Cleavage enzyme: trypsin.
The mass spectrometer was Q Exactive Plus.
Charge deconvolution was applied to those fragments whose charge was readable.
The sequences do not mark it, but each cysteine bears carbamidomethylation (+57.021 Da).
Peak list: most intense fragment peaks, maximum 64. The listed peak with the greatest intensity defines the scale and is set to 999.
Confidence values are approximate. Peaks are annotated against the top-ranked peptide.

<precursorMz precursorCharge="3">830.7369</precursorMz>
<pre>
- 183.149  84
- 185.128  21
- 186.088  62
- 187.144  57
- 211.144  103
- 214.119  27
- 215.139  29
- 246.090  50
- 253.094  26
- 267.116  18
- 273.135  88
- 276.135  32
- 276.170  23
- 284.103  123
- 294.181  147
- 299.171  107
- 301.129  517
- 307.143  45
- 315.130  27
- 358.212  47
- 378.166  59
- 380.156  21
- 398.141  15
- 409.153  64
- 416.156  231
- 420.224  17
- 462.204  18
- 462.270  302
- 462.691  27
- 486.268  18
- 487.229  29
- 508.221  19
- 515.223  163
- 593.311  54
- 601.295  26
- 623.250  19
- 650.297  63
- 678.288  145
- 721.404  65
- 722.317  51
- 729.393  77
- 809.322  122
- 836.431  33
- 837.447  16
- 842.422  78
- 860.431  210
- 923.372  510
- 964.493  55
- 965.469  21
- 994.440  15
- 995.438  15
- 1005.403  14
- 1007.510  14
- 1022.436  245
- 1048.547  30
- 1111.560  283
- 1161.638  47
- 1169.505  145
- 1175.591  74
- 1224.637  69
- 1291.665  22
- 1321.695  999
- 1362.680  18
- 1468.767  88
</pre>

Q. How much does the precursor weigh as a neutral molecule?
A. A neutral mass of 2489.189 Da follows from (m/z − 1.00728) × 3.

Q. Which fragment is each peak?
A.
y2 +FK	294.181
y4 +PA	462.270
y5 +M	593.311
y6 +K	721.404
y7 +D	836.431
y8 +Q	964.493
y9 +F	1111.560
y10 +L	1224.637
y11 +P	1321.695
y12 +F	1468.767
b2 +YH	301.129
b3 +D	416.156
b4 +V	515.223
b5 +Y	678.288
b6 +M	809.322
b7 +N	923.372
b8 +V	1022.436
b9 +F	1169.505
y2-H2O	276.170
b3-H2O	398.141
b8-NH3	1005.403
a2	273.135
a4	487.229
a5	650.297
a8	994.440
int(PL-CO)	183.149
int(PL)	211.144
int(NV)	214.119
int(MN)	246.090
int(HD)	253.094
int(FQ)	276.135
int(FPL)	358.212
int(DVY)	378.166
int(YMN)	409.153
int(PLFQ)	486.268
int(VYMN)	508.221
int(PLFQD)	601.295
int(PLFQDK)	729.393
a8 isotope	995.438

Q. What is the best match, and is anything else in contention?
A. YHDVYMNVFPLFQDKMPAFK
Posterior probability: 0.99

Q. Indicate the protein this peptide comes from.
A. Uncharacterized protein (NVIE_029680, A0A060HV05), residues 7 to 26.